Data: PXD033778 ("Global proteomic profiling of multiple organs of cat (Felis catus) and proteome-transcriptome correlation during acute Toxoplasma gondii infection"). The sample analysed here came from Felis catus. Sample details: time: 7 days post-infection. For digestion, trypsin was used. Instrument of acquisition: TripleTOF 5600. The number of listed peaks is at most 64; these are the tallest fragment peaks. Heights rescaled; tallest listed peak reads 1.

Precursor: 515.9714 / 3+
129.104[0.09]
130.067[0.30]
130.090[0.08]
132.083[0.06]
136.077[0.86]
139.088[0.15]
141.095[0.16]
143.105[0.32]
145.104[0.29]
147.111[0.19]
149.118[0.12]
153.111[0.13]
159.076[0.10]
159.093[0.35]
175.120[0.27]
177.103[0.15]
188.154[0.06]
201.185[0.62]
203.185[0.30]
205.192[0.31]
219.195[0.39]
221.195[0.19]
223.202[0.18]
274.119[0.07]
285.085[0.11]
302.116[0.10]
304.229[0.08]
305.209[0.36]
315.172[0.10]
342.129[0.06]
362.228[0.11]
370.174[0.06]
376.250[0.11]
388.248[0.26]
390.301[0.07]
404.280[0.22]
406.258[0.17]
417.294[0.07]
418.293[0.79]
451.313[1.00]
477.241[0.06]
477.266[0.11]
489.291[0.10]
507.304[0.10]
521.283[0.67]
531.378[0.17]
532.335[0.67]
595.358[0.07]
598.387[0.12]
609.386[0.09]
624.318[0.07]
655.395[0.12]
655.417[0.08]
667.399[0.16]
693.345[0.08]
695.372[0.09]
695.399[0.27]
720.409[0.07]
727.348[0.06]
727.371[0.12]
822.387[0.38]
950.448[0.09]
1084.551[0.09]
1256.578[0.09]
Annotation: 136.077 Y immonium | 305.209 intact tag | 390.301 a1 | 418.293 b1 | 451.313 y1 | 532.335 b2 | 609.386 y3 | 667.399 a3 | 695.399 b3 | 720.409 y4-H2O
Candidate peptides:
  [iTRAQ8plex]-LNYIEGTK[iTRAQ8plex] [0.95]
Monoisotopic mass: 1544.9024 Da | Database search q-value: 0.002 | From protein: Cytosolic non-specific dipeptidase (CNDP2, A0ABI7X4T6) | Taxon: Felis catus | Observed mass: 1544.892 Da | Order taken from the database: I4-E5, G6-T7